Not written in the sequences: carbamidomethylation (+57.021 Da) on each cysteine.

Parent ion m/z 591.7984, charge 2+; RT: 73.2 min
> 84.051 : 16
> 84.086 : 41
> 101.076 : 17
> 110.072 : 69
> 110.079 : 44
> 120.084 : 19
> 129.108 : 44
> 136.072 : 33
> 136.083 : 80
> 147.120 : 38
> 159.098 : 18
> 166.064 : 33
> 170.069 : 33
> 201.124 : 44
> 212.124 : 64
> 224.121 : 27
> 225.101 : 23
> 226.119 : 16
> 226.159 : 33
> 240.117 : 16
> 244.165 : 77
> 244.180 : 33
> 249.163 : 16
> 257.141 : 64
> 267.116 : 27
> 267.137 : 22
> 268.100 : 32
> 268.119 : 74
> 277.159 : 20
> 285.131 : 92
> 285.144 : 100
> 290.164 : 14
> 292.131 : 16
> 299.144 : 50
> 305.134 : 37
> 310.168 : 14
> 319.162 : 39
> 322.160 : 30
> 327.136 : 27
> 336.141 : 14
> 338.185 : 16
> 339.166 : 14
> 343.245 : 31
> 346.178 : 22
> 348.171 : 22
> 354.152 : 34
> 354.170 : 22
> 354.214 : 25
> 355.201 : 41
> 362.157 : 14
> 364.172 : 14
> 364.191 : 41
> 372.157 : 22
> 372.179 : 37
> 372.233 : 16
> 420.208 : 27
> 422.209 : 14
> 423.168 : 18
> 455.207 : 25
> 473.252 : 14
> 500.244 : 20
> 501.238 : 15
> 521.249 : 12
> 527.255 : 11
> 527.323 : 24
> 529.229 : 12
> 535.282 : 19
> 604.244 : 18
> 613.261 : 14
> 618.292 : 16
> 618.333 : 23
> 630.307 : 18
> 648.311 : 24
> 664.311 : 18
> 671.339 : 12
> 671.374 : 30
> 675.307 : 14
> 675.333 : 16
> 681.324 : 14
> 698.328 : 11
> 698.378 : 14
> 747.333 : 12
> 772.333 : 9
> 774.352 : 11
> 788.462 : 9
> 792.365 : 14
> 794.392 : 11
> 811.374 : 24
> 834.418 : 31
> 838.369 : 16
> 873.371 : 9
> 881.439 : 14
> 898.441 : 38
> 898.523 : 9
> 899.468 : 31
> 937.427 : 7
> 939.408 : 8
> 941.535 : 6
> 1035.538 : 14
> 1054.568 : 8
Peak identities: 244.17 [y2], 535.28 [y4], 1035.54 [y8], 285.13 [b2], 648.31 [b5], 811.37 [b6], 354.21 [y3-H2O], 355.20 [y3-NH3], 681.32 [y5-NH3], 881.44 [y7-NH3], 354.15 [b3-H2O], 630.31 [b5-H2O], 257.14 [a2], 110.07 [immonium H], 120.08 [immonium F]
Sequences that fit:
#1 FHSLYYQPK: probable
Mods: none
Chemical formula: C58H79N13O14
Precursor error: -4.0 ppm
Share of listed intensity explained: 21%
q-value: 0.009
Taxon: Helicobacter pylori
Measured neutral mass: 1181.582 Da
Residues whose order the peaks leave open: S3-Y5, P8-K9

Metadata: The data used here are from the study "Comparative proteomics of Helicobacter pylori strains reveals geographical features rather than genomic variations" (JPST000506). Sample details: organism: Helicobacter pylori. Digestion: trypsin.